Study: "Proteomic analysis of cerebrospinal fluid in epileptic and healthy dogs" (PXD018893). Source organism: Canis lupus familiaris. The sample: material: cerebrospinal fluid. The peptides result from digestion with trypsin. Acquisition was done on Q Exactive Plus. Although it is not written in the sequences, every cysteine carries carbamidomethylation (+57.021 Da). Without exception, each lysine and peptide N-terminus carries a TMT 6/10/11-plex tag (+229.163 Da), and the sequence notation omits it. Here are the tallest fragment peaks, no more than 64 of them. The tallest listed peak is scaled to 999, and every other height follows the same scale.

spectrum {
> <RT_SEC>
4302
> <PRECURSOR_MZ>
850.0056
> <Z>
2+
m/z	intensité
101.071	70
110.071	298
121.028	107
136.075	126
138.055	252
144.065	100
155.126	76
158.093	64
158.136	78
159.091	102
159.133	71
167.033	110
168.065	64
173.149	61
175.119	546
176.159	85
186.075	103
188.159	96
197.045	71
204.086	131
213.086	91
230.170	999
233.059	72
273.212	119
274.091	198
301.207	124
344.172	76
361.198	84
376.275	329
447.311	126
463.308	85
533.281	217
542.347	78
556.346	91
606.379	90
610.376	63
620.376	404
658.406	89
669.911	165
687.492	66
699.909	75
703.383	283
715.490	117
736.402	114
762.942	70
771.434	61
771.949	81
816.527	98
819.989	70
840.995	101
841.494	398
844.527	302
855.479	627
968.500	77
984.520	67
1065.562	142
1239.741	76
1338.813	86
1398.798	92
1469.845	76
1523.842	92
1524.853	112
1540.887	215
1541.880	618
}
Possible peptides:
* AGKEPGLQVWR: 99%
PTMs: only the fixed ones | Chemical formula: C72[13C]8H129N19[15N]2O19 | Calculated monoisotopic mass: 1697.9983 Da | Error: -1.0 ppm | Bond coverage: 7 of 10 | From protein: Gelsolin (GSN, A0A8I3P0N3) | Location: 151-161 | Species: Canis lupus | Neutral mass: 1697.997 Da
Annotated peaks: intact tag 230.17; y7 855.48; y1 175.12; b8^2+ 620.38; parent-NH3^2+ 841.49; b4 844.53; b9^2+ 669.91; b1 301.21; a1 273.21; b3 715.49; imm(W) 159.09; parent-H2O^2+ 841.00; y10 1398.80; b7^2+ 556.35; b9 1338.81; y2 361.20; y2-NH3 344.17; b8 1239.74; y10^2+ 699.91; imm(Q) 101.07; b10^2+ 762.94; y8 984.52; a3 687.49; y1-NH3 158.09